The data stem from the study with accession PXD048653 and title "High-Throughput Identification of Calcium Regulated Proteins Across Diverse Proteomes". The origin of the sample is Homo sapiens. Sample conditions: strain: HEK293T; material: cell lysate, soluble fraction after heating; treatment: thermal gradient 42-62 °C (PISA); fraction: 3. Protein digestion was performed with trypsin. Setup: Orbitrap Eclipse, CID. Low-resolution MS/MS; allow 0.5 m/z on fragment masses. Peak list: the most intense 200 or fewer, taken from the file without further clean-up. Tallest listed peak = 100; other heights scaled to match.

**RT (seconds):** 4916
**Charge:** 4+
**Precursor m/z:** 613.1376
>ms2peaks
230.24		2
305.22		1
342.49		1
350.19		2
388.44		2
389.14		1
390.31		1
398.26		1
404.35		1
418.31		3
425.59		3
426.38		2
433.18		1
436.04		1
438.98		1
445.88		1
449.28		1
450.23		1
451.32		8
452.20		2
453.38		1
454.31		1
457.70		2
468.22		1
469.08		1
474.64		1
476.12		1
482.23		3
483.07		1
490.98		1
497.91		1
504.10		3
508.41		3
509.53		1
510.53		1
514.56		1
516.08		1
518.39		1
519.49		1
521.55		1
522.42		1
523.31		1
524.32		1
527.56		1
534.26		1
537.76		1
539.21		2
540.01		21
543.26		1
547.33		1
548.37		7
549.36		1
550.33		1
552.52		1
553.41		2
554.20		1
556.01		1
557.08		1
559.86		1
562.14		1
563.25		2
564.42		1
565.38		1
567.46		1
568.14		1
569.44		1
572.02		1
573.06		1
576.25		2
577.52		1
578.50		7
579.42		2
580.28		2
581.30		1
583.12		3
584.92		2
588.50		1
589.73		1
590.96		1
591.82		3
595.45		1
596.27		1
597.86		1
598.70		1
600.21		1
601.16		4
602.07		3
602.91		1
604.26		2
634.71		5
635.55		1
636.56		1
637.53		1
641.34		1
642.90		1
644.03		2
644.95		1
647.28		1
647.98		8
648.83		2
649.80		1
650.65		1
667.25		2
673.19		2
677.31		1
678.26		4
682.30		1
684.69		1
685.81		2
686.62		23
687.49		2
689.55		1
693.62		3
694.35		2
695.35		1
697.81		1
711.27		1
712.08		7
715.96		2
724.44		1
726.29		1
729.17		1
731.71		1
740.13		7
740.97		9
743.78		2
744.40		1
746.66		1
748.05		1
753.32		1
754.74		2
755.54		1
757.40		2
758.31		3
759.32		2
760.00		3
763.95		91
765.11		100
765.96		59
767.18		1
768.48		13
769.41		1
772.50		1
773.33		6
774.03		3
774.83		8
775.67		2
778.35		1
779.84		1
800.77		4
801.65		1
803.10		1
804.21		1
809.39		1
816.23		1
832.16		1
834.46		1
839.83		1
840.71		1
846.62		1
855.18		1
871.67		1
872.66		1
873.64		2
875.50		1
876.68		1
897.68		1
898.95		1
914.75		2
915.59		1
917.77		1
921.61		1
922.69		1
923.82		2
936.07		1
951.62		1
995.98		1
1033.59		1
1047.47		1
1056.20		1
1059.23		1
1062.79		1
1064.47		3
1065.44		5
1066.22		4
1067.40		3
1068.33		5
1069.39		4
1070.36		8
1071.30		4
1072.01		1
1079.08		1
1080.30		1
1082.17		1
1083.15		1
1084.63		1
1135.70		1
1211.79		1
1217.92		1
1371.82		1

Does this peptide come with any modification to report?
Modified: yes (a TMTpro tag on the N-terminus, a TMTpro tag on K2 and a TMTpro tag on K13).

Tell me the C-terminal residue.
Lysine (K)

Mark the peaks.
- 418.31: b1
- 451.32: y1
- 452.20: y1 M+1
- 540.01: b4^2+
- 548.37: y2
- 549.36: y2 M+1
- 578.50: y7^2+
- 647.98: b6^2+
- 686.62: y9^2+
- 712.08: b7^2+
- 768.48: b8^2+
- 914.75: y5
- 915.59: y5 M+1

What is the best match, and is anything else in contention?
(+304.21)-LK(+304.21)LDSEQLPLRPK(+304.21), probability 0.99